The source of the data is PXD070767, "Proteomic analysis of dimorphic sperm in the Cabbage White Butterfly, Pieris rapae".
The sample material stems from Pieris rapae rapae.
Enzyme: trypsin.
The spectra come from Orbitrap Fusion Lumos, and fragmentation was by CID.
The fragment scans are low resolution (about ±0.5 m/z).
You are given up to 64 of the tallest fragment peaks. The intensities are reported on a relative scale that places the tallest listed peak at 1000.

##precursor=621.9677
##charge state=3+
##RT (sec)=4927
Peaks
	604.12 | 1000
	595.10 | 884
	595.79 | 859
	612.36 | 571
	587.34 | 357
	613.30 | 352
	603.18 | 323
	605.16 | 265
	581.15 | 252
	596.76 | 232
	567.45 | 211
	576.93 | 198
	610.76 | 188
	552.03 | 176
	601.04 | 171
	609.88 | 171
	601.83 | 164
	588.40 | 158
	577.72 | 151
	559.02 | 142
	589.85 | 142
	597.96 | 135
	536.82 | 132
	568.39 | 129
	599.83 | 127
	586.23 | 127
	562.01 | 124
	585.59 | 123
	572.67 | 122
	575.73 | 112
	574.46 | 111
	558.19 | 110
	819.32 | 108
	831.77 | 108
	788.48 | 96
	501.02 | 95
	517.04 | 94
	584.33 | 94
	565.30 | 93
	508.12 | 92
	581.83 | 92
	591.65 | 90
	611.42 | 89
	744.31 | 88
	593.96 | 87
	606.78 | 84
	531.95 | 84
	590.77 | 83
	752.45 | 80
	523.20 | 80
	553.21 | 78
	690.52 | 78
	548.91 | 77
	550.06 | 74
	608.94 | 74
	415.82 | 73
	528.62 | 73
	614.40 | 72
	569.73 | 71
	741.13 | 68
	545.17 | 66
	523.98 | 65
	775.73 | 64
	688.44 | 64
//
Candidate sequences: no peptide assigned